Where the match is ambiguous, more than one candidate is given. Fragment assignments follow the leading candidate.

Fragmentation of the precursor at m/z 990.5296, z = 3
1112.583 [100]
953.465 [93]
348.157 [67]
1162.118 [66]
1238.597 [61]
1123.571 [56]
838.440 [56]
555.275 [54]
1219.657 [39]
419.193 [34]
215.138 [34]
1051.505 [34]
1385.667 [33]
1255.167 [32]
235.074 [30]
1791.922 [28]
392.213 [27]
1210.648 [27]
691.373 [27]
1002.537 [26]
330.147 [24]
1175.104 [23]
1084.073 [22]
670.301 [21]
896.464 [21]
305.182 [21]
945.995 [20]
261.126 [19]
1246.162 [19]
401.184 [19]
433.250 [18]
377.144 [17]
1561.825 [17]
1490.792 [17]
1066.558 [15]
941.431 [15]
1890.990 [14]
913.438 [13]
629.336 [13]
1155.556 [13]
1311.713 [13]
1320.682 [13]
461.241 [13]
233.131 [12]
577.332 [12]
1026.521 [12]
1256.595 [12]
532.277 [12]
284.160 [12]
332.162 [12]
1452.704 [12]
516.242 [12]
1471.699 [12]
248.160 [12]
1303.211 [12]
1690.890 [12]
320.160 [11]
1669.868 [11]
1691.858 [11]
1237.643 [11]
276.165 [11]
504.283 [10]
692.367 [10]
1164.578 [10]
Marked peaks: none
ID: not identified
Neutral mass: 2968.567 Da

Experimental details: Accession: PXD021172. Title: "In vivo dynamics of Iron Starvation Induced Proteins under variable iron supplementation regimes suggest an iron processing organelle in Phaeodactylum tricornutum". Derived from Phaeodactylum tricornutum. The peptides result from digestion with trypsin. Data acquired on Q Exactive Plus.